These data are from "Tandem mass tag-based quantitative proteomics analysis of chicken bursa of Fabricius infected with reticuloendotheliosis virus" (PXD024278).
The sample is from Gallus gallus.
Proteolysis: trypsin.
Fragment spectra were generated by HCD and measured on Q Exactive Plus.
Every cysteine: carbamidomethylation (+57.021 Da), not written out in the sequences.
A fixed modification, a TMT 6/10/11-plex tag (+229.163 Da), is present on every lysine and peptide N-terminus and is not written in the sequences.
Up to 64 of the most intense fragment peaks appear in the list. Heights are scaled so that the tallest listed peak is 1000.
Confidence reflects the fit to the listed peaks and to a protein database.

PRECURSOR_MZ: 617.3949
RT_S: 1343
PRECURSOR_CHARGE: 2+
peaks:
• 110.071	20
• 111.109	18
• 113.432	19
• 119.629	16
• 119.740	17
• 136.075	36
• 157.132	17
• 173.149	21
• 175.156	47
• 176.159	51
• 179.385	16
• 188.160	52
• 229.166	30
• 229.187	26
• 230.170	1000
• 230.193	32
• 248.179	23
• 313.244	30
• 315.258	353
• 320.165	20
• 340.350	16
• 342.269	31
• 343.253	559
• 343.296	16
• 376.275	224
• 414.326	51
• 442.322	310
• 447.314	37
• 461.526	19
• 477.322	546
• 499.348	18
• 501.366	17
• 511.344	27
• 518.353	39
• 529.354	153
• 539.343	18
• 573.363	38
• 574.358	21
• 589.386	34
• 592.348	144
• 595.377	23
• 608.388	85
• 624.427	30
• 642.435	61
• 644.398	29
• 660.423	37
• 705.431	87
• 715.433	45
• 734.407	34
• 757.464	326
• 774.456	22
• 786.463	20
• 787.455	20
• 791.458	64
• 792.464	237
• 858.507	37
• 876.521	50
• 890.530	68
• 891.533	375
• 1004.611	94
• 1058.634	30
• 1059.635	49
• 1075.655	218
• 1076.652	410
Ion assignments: y1 +K = 376.275; y2 +T = 477.322; y3 +D = 592.348; y4 +I = 705.431; y5 +S = 792.464; y6 +V = 891.533; b1 +I = 343.253; b2 +V = 442.322; b3 +S = 529.354; b4 +I = 642.435; b5 +D = 757.464; b6 +T = 858.507; y5-H2O = 774.456; b3-H2O = 511.344; b4-H2O = 624.427; a1 = 315.258; a2 = 414.326; prec-H2O^2 = 608.388; tag ion = 230.170
Plausible peptides:
* IVSIDTK 0.99
Modified residues: only the fixed ones; Calculated monoisotopic mass: 1232.7746 Da; Precursor error: +0.5 ppm; Matched intensity: 70%; Bonds covered: 6 of 6; Measured neutral mass: 1232.775 Da; Order not fixed by the main ion series: none